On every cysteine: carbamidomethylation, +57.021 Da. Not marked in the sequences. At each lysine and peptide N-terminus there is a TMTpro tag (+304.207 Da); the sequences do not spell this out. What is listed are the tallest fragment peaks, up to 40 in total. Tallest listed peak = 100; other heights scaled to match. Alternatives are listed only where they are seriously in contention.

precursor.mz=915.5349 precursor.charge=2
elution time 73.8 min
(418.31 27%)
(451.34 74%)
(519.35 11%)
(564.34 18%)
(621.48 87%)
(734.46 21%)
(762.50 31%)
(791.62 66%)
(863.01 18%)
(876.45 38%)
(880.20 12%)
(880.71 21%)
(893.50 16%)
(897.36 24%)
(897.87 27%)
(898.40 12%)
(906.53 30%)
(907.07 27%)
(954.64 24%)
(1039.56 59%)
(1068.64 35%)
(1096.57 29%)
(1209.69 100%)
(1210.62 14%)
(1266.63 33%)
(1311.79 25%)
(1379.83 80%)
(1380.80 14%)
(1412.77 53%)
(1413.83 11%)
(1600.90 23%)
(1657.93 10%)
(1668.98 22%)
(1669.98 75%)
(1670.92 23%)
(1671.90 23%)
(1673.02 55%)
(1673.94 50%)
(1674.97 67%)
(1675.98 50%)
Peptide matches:
1. LTNENYGIGIK - secure
Modified residues: only the fixed ones | Error: +0.5 ppm | Bond coverage: 9 of 10 | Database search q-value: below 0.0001 | Taxon: Streptomyces formicae | Neutral mass: 1829.055 Da
Peak labels:
- b8, 1209.69
- y3, 621.48
- b10, 1379.83
- y1, 451.34
- y5, 791.62
- b6, 1039.56
- y10, 1412.77
- b5, 876.45
- y7, 1068.64
- b9, 1266.63
- b4, 762.50
- precursor-H2O^2, 906.53
- b7, 1096.57
- b1, 418.31
- y9, 1311.79
- y6, 954.64
- y4 or a4, 734.46
- y2, 564.34
- b10 isotope, 1380.80
- b8 isotope, 1210.62
- y10 isotope, 1413.83
- b2, 519.35

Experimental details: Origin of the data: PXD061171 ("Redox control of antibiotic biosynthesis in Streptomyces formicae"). Taxonomy: Streptomyces formicae. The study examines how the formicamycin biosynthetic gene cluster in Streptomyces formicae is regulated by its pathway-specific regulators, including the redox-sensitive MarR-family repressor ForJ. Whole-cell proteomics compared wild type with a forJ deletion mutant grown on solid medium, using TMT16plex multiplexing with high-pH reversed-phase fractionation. Sample details: material: whole-cell biomass; medium: SFM agar; time: 5 days growth. Proteins were digested with trypsin. Fragmentation was carried out by CID, with Orbitrap Eclipse as the instrument. Fragment tolerance: 0.5 m/z.